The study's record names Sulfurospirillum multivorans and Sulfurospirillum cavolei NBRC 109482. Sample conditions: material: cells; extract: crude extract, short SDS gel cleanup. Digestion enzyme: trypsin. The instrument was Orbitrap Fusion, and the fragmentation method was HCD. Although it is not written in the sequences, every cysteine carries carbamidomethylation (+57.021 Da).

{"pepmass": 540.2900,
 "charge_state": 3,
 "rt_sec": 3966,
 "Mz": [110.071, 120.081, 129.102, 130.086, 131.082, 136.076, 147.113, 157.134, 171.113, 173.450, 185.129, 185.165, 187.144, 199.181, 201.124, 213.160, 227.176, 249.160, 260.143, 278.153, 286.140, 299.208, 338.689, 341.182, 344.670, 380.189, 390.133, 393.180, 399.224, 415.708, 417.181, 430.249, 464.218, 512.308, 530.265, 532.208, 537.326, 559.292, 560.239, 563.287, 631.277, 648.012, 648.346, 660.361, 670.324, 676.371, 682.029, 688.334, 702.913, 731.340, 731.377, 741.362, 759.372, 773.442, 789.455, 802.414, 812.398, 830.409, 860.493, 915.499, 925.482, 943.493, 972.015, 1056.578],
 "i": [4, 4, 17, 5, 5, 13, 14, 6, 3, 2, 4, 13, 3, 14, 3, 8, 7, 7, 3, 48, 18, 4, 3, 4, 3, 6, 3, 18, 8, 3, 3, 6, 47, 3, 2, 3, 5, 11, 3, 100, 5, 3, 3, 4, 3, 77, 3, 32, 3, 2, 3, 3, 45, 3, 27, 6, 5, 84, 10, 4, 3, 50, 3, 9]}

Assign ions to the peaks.
y1 147.113
y2 278.153
y3 393.180
y4 464.218
y5 563.287
y6 676.371
y6^2+ 338.689
y7 789.455
y8 860.493
b3 299.208
b4 430.249
b5 559.292
b6 688.334
b6^2+ 344.670
b7 759.372
b7^2+ 380.189
b8 830.409
b8^2+ 415.708
b9 943.493
b10 1056.578
y1-H2O 129.102
y1-NH3 130.086
y2-H2O 260.143
b6-H2O 670.324
b7-H2O 741.362
b8-H2O 812.398
b9-H2O 925.482
a7 731.377
a8 802.414
a9 915.499
int. AL-CO 157.134
int. AV 171.113
int. AL 185.129
int. IV-CO 185.165
int. LI-CO 199.181
int. IV 213.160
int. LI 227.176
int. VAD 286.140
int. MEE 390.133
int. IVAD 399.224
int. VADM 417.181

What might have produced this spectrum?
KAVMEEAALIVADMK
P(correct): 99%

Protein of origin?
Cbb3-type cytochrome c oxidase subunit CcoO (ccoO, A0AA86AN52, Sulfurospirillum multivorans), residues 180 to 194.

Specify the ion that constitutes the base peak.
The peak at m/z 563.287 is the ion y5, which here means the last 5 residues (VADMK), charge 1+.

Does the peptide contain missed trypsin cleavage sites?
1, on the C-terminal side of K1.